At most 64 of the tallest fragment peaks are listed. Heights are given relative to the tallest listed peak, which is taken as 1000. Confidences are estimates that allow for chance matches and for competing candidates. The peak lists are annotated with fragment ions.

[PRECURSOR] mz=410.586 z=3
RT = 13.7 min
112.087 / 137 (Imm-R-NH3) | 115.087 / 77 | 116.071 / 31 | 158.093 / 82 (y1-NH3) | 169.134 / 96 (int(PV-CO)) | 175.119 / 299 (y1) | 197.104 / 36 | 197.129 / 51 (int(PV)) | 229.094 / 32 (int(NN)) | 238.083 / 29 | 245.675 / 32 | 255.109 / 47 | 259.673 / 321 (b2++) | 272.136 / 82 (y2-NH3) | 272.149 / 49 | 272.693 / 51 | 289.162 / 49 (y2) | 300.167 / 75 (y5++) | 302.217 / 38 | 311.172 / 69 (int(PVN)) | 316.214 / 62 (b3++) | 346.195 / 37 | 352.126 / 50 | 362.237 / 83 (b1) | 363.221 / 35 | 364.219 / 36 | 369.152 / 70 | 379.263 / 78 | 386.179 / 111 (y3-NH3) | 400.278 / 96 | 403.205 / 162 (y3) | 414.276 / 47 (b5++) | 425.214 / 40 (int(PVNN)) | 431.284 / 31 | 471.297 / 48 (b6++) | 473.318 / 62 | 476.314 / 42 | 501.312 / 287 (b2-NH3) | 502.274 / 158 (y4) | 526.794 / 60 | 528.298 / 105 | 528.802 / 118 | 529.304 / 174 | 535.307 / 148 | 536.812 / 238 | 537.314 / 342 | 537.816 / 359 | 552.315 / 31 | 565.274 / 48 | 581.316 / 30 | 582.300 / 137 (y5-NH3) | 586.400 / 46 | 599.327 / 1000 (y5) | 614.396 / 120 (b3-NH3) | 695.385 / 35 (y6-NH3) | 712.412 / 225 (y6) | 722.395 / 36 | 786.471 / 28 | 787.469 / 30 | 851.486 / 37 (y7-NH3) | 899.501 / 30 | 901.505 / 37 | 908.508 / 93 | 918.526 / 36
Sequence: [TMTpro]-GRIPVNNR (firm)
Explained intensity: 57%; Bonds covered: 7 of 7; Organism: Mus musculus

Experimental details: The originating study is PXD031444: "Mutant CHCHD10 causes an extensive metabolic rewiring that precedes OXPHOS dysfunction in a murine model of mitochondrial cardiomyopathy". Organism(s): Mus musculus. Conditions of this sample: material: heart. Protease used: trypsin. How were the spectra acquired? On Orbitrap Fusion Lumos, using HCD.